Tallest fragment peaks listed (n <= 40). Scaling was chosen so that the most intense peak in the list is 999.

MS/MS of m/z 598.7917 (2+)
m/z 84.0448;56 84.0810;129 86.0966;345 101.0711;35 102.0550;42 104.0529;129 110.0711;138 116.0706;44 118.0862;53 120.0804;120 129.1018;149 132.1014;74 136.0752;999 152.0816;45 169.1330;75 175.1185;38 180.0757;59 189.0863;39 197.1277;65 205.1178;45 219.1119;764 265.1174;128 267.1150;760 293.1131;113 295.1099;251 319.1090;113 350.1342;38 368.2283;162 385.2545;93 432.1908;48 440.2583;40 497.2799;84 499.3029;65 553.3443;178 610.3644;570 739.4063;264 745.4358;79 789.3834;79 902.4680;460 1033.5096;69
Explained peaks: y1 +I = 132.1014, y3 +PR = 385.2545, y5 +PA = 553.3443, y6 +G = 610.3644, y7 +E = 739.4063, y8 +Y = 902.4680, y9 +M = 1033.5096, b2 +YM = 295.1099, y3-NH3 = 368.2283, a2 = 267.1150, YE-CO internal = 265.1174, YE internal = 293.1131, YEG internal = 350.1342, immonium E-H2O = 84.0448, immonium L/I = 86.0966, immonium E = 102.0550, immonium M = 104.0529, immonium Y = 136.0752
Suggested sequence: YMYEGPAPRI (0.99)
Elemental formula: C55H81N13O15S | Theoretical neutral mass: 1195.5696 Da | Matched intensity: 67% | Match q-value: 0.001 | Protein: Ectonucleotide pyrophosphatase/phosphodiesterase family member 3 (ENPP3, O14638) | Residues: 397-406 | Order taken from the database: P6-A7, P8-R9

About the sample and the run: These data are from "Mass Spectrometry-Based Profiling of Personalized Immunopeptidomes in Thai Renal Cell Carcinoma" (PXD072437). The sample is from Homo sapiens. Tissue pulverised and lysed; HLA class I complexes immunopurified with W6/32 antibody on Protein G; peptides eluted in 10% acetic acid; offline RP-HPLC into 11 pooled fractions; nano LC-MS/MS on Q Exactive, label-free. Conditions of this sample: material: kidney tumour tissue; clinical group: renal cell carcinoma; extract: HLA class I immunopeptides (W6/32 immunoprecipitation); fraction: 3. The peptides were analyzed without enzymatic digestion. The instrument in this experiment was Q Exactive HF.